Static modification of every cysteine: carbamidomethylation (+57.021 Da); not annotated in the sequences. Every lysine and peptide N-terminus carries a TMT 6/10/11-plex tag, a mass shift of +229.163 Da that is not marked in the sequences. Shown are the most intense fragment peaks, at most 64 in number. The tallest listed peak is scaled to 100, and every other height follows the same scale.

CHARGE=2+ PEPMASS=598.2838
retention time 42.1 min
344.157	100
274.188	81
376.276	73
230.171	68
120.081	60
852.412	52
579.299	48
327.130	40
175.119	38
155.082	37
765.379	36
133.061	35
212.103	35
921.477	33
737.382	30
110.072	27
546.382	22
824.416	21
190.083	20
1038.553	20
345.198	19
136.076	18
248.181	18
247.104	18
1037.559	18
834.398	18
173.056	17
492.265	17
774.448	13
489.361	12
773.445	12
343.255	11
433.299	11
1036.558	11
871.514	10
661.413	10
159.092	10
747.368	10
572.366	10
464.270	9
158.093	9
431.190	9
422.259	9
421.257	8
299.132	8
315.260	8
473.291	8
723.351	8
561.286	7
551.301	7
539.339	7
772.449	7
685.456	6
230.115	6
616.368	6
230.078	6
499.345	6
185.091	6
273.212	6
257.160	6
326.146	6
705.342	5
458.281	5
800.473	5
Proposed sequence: DFSWSPGGN (99%)
Mods: only the fixed ones; Chemical formula: C51[13C]4H75N12[15N]O17; Calculated mass: 1194.5508 Da; Intensity explained: 57%; Bond coverage: 8 of 8; Source protein: Eukaryotic translation initiation factor 3 subunit B (Eif3b, Q4G061); Location: 452-460; Organism: Rattus norvegicus
Peaks accounted for: 344.157 (y4), 230.171 (tag ion), 120.081 (F immonium), 852.412 (b5), 579.299 (b3), 327.130 (y4-NH3), 155.082 (int. PG), 765.379 (b4), 133.061 (y1), 212.103 (int. PGG), 737.382 (a4), 824.416 (a5), 190.083 (y2), 345.198 (b1), 247.104 (y3), 834.398 (b5-H2O), 173.056 (y2-NH3), 492.265 (b2), 159.092 (W immonium), 747.368 (b4-H2O), 464.270 (a2), 431.190 (y5), 561.286 (b3-H2O), 551.301 (a3), 230.078 (y3-NH3), 185.091 (int. SP), 326.146 (y4-H2O)

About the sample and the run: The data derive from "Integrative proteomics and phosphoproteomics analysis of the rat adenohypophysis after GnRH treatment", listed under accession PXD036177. Sample organism: Rattus norvegicus. enzyme=trypsin. The instrument was Q Exactive HF, and the fragmentation method was HCD.